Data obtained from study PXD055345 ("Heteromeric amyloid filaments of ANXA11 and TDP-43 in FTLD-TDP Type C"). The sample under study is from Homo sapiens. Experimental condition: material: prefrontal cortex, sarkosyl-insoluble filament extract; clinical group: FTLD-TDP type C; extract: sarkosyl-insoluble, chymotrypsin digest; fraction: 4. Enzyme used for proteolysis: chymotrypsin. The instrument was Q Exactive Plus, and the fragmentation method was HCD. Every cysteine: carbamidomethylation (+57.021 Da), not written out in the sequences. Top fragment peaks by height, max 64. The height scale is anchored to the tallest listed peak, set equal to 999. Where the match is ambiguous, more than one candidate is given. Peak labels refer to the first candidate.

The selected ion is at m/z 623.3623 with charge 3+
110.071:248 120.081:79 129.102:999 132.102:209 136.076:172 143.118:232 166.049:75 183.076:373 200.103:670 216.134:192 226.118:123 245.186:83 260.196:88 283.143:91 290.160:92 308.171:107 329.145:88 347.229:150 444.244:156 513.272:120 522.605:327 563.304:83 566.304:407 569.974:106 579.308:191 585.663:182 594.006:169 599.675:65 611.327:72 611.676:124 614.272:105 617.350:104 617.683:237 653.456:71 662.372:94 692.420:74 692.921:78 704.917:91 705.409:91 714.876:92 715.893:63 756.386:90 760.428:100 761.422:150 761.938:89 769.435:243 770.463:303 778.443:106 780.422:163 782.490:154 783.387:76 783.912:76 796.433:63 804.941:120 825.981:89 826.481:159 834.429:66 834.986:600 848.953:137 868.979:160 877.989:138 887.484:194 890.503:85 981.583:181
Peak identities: 132.102 -> y1 | 183.076 -> b2-17 | 200.103 -> b2 | 216.134 -> internal SK | 226.118 -> internal PQ | 260.196 -> y2 | 329.145 -> b3 | 347.229 -> y3 | 444.244 -> y8^2 | 563.304 -> y5 | 599.675 -> y16^3 | 617.350 -> parent-18^3 | 617.683 -> parent-17^3 | 662.372 -> y6 | 692.420 -> y12^2 | 692.921 -> y12^2 13C | 761.422 -> b14^2 | 770.463 -> y14^2 | 804.941 -> b15^2 | 825.981 -> y15-18^2 | 826.481 -> y15-18^2 13C | 834.986 -> y15^2 | 868.979 -> b16^2 | 887.484 -> y8 | 890.503 -> y16-17^2 | 981.583 -> b9
Putative peptide: AQEGVIRVKPQVSESKL [fairly high, 90%]
Chemical formula: C81H142N24O26
Theoretical neutral mass: 1867.0527 Da
Error: +6.6 ppm
Share of listed intensity explained: 45%
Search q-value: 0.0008
Protein match: Acyl-coenzyme A thioesterase 8 (ACOT8, O14734)
Residues: 303-319
Species: Homo sapiens
Precursor neutral mass: 1867.065 Da
Termini: one end was not made by the enzyme